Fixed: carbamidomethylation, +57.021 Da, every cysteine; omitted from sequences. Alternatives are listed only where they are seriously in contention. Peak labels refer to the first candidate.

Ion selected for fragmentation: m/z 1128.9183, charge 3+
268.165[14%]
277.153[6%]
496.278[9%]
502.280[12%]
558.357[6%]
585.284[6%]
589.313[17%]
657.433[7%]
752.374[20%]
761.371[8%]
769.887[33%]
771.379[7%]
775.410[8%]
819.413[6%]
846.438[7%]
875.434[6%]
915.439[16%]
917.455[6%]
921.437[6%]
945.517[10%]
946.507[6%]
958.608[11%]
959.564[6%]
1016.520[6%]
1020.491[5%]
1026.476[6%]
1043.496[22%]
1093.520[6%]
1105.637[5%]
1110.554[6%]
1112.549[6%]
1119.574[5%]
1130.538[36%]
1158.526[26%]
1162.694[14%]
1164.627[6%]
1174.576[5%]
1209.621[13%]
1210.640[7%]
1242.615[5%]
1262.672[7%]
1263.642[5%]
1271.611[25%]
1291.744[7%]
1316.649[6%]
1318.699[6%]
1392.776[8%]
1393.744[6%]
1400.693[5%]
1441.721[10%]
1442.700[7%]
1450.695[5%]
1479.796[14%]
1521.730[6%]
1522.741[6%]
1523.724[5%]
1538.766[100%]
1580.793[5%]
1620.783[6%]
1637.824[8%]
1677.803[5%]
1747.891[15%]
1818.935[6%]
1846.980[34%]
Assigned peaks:
y4	502.280
y5 +S	589.313
y6 +Y	752.374
y7 +Y	915.439
y8 +Q	1043.496
y9 +D	1158.526
y10 +L	1271.611
y12 +GI	1441.721
y13 +P	1538.766
y13++	769.887
y14 +V	1637.824
y14++	819.413
b5	585.284
b11	1209.621
b16	1747.891
b17 +V	1846.980
y8-NH3	1026.476
y13-NH3	1521.730
y13-NH3++	761.371
y14-NH3	1620.783
y15-NH3++	846.438
y24-NH3++	1318.699
b7-H2O	771.379
internal-AVP	268.165
internal-PGILD	496.278
y13-NH3 isotope	1522.741
Matches:
1. LLDQDFGIGLHPEQLAVPGILDQYYSPMVR: 90%
Theoretical neutral mass: 3383.7224 Da; Mass error: +3.2 ppm; Explained intensity: 61%; Backbone bonds with an ion: 12 of 29; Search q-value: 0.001; Protein: SHSP domain-containing protein (100118094, A0A7M7TCA2); Position in protein: 21-50

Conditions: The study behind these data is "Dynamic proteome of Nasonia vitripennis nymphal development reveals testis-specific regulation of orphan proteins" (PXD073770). Species of origin: Nasonia vitripennis. The sample was digested using trypsin. Measurements were performed with Q Exactive HF as the instrument.